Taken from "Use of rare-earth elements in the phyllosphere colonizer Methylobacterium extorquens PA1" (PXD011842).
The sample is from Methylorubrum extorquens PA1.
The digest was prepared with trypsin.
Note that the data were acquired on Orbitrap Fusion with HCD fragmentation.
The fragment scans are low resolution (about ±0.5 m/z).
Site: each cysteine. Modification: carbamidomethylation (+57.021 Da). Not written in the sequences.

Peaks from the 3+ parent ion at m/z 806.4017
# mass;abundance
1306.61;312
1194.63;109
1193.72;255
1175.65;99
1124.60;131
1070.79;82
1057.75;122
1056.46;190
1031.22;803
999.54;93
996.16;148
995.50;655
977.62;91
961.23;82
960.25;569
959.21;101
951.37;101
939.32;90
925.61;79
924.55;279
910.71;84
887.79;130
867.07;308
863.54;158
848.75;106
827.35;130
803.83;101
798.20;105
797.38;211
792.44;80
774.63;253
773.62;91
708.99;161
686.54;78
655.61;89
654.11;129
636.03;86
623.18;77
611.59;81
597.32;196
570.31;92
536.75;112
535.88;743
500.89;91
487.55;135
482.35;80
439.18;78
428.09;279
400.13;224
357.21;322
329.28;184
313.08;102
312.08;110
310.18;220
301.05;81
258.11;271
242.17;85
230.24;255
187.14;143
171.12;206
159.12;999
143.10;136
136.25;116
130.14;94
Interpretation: VAWAAADNALQIHGGN(+0.98)GFALEYK [high]
Mods: deamidation on N16
Calculated monoisotopic mass: 2416.1812 Da
Precursor mass error: +0.9 ppm
Intensity explained: 54%
Observed mass: 2416.183 Da
Fragment ions: 130.14 (y1-NH3) | 143.10 (a2) | 159.12 (W immonium) | 171.12 (b2) | 310.18 (y2) | 329.28 (a3) | 357.21 (b3) | 428.09 (b4) | 439.18 (y3) | 482.35 (b5-NH3) | 570.31 (b6) | 597.32 (y11(2+)) | 623.18 (y5) | 654.11 (y12(2+)) | 708.99 (y13-H2O(2+)) | 774.63 (y14(2+)) | 827.35 (y7) | 867.07 (y16(2+)) | 960.25 (y18(2+)) | 995.50 (y19(2+)) | 999.54 (y9) | 1031.22 (y20(2+)) | 1056.46 (y10) | 1306.61 (y12)